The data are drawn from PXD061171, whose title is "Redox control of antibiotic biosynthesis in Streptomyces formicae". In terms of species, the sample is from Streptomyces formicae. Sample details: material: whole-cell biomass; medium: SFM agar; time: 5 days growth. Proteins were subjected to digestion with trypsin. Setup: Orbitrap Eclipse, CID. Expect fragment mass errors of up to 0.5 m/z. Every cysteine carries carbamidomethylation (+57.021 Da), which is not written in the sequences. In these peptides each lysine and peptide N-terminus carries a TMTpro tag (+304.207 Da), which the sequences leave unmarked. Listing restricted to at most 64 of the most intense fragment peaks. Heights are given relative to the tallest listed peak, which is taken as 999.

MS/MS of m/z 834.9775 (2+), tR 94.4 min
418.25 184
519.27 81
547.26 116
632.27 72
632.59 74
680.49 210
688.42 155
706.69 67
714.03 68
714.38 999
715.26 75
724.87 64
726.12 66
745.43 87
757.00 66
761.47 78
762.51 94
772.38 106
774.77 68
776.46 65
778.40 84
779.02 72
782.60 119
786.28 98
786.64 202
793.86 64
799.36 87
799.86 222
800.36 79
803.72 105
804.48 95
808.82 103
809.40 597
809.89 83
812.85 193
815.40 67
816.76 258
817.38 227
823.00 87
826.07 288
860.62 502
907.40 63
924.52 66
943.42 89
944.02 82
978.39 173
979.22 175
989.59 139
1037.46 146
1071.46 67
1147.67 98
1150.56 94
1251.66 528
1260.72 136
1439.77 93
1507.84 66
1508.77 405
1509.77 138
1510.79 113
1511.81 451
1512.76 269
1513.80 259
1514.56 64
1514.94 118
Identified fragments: 680.49 y6, 809.40 y7 +E, 924.52 y8 +D, 1037.46 y9 +L, 1150.56 y10 +L, 1251.66 y11 +T, 418.25 b1 +L, 632.59 b3 +TL, 745.43 b4 +L, 860.62 b5 +D, 989.59 b6 +E, 1147.67 b8 +TG, 1260.72 b9 +I, 907.40 y8-NH3, 519.27 b2 or y9++, 826.07 prec-H2O++
Top hit: LTLLDETGISFR, 0.99
PTMs: only the fixed ones
Formula: C69[13C]7H126N16[15N]2O23
Monoisotopic mass: 1667.9419 Da
Precursor error: -0.9 ppm
Share of listed intensity explained: 32%
Backbone bonds with an ion: 8 of 11
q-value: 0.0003
Source protein: 3-polyprenyl-4-hydroxybenzoate carboxy-lyase UbiX (KY5_4602, A0A291QCW0)
Order not shown by the fragments: T7-G8, S10-R12